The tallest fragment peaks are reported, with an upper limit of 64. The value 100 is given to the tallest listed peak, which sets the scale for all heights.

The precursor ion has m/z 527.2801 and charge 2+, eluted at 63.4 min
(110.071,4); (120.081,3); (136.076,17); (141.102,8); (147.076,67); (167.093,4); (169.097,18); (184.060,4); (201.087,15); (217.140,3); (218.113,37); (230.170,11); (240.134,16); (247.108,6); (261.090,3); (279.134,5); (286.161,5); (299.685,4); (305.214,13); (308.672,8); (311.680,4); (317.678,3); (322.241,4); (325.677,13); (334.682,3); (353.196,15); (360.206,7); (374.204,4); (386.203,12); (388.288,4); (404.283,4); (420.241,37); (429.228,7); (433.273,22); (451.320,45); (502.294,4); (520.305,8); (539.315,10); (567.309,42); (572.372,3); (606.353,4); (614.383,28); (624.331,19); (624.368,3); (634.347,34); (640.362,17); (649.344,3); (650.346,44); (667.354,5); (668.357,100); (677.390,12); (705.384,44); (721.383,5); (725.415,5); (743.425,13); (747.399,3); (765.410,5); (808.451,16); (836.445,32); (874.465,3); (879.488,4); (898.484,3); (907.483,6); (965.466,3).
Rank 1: (tmtpro)-DFTPAAQ
How sure: confident, 98%
Mods: a TMTpro tag on the N-terminus
Formula: C41[13C]7H73N9[15N]2O15
Theoretical neutral mass: 1052.5463 Da
Mass error: -0.6 ppm
Intensity explained: 55%
Residues whose order the peaks leave open: none
Peak assignments: y1 at 147.08, y2 at 218.11, y4 at 386.20, b1 at 420.24, b2 at 567.31, b3 at 668.36, b4 at 765.41, b5 at 836.45, b6 at 907.48, y2-NH3 at 201.09, b3-H2O at 650.35, b4-H2O at 747.40, a2 at 539.32, a3 at 640.36, a5 at 808.45, a6 at 879.49, int(PA-CO) at 141.10, int(PA) at 169.10, int(PAA) at 240.13, immonium F at 120.08, tag ion at 305.21

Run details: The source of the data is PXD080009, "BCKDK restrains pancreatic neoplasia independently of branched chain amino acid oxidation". Organism(s): Mus musculus. The sample: material: pancreas tissue; extract: phosphopeptide enrichment (Fe-NTA). Cleavage enzyme: trypsin. Acquired on Orbitrap Fusion Lumos with HCD.